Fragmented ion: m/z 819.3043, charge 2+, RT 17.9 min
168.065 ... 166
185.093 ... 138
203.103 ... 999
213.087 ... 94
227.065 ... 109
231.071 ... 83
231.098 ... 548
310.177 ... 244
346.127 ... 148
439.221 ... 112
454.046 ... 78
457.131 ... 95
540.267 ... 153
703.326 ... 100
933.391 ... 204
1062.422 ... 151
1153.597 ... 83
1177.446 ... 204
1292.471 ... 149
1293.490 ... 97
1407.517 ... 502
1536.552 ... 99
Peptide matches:
1. TEDDDEDDYTEYK: firm
PTMs: none
Elemental formula: C67H92N14O34
Error: +2.4 ppm
Backbone bonds with an ion: 10 of 12
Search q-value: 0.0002
Order not fixed by the main ion series: Y12-K13
Peak labels: a2 at 203.103, b2 at 231.098, y11 at 1407.517, y2 at 310.177, y9 at 1177.446, y7 at 933.391, y4 at 540.267, y8 at 1062.422, y10 at 1292.471, b3 at 346.127, y3 at 439.221, y5 at 703.326, y12 at 1536.552, b2-H2O at 213.087

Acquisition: Sample details: organism: Plasmodium falciparum; strain: NF54; extract: streptavidin pull-down of biotinylated proteins; method: nanoLC-MS/MS Orbitrap Exploris 480 DDA positive mode. Protein digestion was performed with trypsin. Fragmentation was carried out by HCD.